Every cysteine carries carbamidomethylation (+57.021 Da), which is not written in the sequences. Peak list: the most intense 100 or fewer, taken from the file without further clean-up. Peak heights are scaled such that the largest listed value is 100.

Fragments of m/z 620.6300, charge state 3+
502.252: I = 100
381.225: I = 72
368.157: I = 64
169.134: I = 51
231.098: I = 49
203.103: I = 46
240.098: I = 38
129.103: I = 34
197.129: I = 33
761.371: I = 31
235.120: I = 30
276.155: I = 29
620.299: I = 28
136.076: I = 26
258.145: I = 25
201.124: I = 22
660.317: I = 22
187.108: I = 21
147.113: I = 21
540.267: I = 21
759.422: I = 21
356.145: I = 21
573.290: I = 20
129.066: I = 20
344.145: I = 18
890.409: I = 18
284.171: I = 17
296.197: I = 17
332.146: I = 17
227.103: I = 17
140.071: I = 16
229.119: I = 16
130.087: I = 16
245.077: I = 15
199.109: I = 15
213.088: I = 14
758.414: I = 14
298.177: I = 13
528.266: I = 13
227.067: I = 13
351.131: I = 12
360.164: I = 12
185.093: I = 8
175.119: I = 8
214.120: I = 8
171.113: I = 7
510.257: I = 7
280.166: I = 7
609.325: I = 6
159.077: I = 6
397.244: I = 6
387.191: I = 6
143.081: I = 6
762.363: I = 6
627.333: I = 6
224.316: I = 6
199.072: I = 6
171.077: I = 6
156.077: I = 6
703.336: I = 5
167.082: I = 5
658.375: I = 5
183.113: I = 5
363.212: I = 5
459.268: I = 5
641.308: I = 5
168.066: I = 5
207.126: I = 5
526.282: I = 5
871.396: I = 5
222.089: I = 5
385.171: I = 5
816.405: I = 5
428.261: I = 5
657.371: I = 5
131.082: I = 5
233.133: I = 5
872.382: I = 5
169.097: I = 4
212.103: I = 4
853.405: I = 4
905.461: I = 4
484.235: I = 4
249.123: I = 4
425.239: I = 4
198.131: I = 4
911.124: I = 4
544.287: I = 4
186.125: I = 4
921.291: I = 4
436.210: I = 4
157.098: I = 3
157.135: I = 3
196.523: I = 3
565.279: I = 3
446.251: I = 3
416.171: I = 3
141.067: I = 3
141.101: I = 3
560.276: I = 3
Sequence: TETPVVEDVETSAPEEK [99%]
Theoretical neutral mass: 1858.8684 Da
Precursor mass error: -0.1 ppm
Species: Sordaria macrospora
Neutral mass: 1858.868 Da
Residues whose order the peaks leave open: T1-E2, P4-V5, E7-D8
Interpreted peaks: 129.103 is y1-H2O, 130.087 is y1-NH3, 147.113 is y1, 203.103 is y3++, 213.088 is b2-H2O, 231.098 is b2, 258.145 is y2-H2O, 276.155 is y2, 280.166 is internal TPV-H2O, 296.197 is internal PVV, 298.177 is internal TPV, 332.146 is b3, 344.145 is internal VED, 356.145 is internal PEE, 385.171 is internal SAPE, 387.191 is y3-H2O, 397.244 is internal TPVV, 425.239 is internal PVVE, 484.235 is y4-H2O, 502.252 is y4, 510.257 is b5-H2O, 528.266 is b5, 540.267 is internal PVVED, 573.290 is y5, 609.325 is b6-H2O, 627.333 is b6, 660.317 is y6, 761.371 is y7, 853.405 is b8-H2O, 871.396 is b8, 890.409 is y8

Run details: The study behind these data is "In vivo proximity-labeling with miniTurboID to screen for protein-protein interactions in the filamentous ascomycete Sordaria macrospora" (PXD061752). Origin (species): Sordaria macrospora. Digestion protease: trypsin. Source instrument: Q Exactive HF. Fragment m/z values are singly charged equivalents where a charge could be assigned, and as recorded otherwise.